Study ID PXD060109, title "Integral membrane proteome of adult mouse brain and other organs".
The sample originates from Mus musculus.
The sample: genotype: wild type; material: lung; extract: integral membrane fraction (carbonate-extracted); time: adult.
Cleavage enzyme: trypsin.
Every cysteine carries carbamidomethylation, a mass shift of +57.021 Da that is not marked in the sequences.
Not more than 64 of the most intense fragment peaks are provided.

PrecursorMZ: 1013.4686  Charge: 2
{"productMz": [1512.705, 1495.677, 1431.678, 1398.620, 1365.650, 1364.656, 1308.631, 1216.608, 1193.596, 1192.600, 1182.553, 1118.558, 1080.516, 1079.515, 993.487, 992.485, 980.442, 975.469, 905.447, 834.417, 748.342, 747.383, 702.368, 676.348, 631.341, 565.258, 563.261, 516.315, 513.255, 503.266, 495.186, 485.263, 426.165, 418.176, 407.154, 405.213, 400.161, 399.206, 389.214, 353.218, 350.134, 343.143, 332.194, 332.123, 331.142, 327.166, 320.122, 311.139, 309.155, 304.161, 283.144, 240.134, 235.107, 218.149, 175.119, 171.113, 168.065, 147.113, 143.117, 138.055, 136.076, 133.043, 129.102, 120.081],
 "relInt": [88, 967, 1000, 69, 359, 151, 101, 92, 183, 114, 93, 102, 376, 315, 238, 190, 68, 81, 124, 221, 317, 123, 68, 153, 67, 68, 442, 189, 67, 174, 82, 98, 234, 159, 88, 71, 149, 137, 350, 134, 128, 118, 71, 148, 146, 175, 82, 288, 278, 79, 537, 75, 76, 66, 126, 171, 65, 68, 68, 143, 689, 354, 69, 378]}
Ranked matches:
1. GLCSLPSETTM[Oxidation]MADIVER, uncertain, 50%
2. GLCSLPSETTMM[Oxidation]ADIVER, uncertain, 50%
Protein match: Dimethylaniline monooxygenase [N-oxide-forming] 2 (Fmo2, Q8K2I3) | Observed mass: 2024.923 Da
Fragment ions (first sequence): imm C(cam) = 133.043; a2 = 143.117; b2 = 171.113; y1 = 175.119; y2 = 304.161; b3 = 331.142; b4-H2O = 400.161; b4 = 418.176; b5-H2O = 513.255; y4 = 516.315; y5 = 631.341; y6 = 702.368; y13^2 = 748.342; y8 = 980.442; y10-CH4SO = 1118.558; y10 = 1182.553; y12 = 1398.620; y13-CH4SO = 1431.678; y13 = 1495.677